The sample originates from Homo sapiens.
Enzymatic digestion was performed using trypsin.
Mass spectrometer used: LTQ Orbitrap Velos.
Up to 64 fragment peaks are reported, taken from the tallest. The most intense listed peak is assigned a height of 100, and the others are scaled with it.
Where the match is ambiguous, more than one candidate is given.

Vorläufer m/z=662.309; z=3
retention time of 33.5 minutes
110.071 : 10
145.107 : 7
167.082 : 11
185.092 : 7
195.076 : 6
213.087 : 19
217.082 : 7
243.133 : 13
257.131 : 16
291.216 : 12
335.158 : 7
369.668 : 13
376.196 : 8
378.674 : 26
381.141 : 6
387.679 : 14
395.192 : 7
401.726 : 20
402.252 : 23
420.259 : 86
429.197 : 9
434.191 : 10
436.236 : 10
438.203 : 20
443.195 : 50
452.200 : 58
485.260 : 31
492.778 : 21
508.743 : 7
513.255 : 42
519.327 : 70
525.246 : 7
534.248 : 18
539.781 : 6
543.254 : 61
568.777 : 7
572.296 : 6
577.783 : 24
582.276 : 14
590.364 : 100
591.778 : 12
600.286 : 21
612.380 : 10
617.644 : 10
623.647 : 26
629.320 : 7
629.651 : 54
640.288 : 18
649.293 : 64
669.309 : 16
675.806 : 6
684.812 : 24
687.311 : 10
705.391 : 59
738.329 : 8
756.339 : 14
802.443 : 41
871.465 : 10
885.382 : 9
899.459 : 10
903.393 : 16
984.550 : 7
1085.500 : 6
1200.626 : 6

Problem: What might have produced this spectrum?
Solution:
1. [iTRAQ4plex]-SSGHSSSELS[Phospho]PDAVEK[iTRAQ4plex] (very high, 99%)

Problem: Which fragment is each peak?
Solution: 110.071 is immonium H; 145.107 is tag ion; 185.092 is int PD-CO; 213.087 is int PD; 217.082 is int SE; 243.133 is int EL; 257.131 is b4^2+; 291.216 is y1; 335.158 is b6-H2O^2+; 376.196 is b3; 378.674 is b7-H2O^2+; 387.679 is b7^2+; 401.726 is y6^2+; 402.252 is y2-H2O; 420.259 is y2; 436.236 is y7-H3PO4^2+; 443.195 is b8-H2O^2+; 452.200 is b8^2+; 485.260 is a4; 492.778 is y8-H3PO4^2+; 508.743 is b9^2+; 513.255 is b4; 519.327 is y3; 543.254 is b10-H3PO4^2+; 572.296 is a5; 582.276 is b5-H2O; 590.364 is y4; 591.778 is b11-H3PO4^2+; 600.286 is b5; 629.651 is precursor-H3PO4^3+; 649.293 is b12-H3PO4^2+; 669.309 is b6-H2O; 684.812 is b13-H3PO4^2+; 705.391 is y5; 756.339 is b7-H2O; 802.443 is y6; 871.465 is y7-H3PO4; 885.382 is b8-H2O; 903.393 is b8; 984.550 is y8-H3PO4; 1085.500 is b10-H3PO4; 1200.626 is y10-H3PO4

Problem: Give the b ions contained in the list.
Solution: b3, b4, b5, b7, b8 and b9.

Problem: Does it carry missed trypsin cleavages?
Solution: There are none.

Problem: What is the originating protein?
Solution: Serine/arginine repetitive matrix protein 2 (SRRM2, Q9UQ35), residues 1378 to 1393.